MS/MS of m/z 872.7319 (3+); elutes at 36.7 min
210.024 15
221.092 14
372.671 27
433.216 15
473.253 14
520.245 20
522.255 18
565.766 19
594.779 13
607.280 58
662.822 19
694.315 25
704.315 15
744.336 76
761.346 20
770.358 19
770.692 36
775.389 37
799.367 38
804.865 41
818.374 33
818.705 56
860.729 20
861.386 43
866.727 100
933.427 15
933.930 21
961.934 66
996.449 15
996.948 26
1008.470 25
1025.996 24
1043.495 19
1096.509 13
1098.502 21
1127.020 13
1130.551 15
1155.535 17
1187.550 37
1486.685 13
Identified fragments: 221.092 b2 | 372.671 y8++ | 433.216 y5 | 520.245 y6 | 522.255 y12++ | 565.766 y13++ | 607.280 y7 | 694.315 b8 | 704.315 y16++ | 744.336 y8 | 761.346 y18++ | 770.358 y28+++ | 770.692 y28+++ isotope | 799.367 y29+++ | 804.865 y19++ | 818.374 y30+++ | 818.705 y30+++ isotope | 861.386 y20++ | 866.727 p-H2O+++ | 933.427 y22++ | 933.930 y22++ isotope | 961.934 y23++ | 996.449 b24-H2O++ | 996.948 b24-NH3++ | 1008.470 b12 | 1025.996 y24++ | 1043.495 y12 | 1130.551 y13 | 1187.550 y14 | 1486.685 b18
Peptide: YGSGGGSKGGSISGGGYGSGGGKHSSGGGSR
Reliability: very strong
Competing matches: none
Modifications: none
Calculated monoisotopic mass: 2615.1709 Da
Precursor error: +1.1 ppm
Organism: Homo sapiens
Observed mass: 2615.174 Da
Stretches of unproven order: G4-S7, G10-S11, G16-Y17, G20-K23, G27-R31

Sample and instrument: The study's record names Homo sapiens and Mus musculus. Proteins were digested with trypsin. Measurements were performed with Q Exactive as the instrument.